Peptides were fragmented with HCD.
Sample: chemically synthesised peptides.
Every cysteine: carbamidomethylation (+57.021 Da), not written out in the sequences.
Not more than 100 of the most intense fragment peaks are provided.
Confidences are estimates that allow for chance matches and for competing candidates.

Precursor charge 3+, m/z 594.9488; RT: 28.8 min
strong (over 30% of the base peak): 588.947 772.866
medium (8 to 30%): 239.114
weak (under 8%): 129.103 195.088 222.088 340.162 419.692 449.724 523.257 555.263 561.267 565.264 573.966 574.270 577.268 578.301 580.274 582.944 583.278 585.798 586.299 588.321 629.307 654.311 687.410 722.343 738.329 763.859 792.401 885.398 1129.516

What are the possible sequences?
* THTGEKPFFCTICGK (99%)

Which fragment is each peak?
- 578.301: y(5)
- 738.329: y(6) +C
- 885.398: y(7) +F
- 1129.516: y(9) +PF
- 565.264: y(9)²⁺
- 629.307: y(10)²⁺ +K
- 722.343: y(12)²⁺ +GE
- 772.866: y(13)²⁺ +T
- 239.114: b(2) +TH
- 340.162: b(3) +T
- 449.724: b(8)²⁺
- 523.257: b(9)²⁺ +F
- 129.103: y(1)-H2O
- 561.267: y(5)-NH3
- 763.859: y(13)-H2O²⁺
- 588.947: precursor-H2O³⁺

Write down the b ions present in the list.
b2, b3, b8 and b9.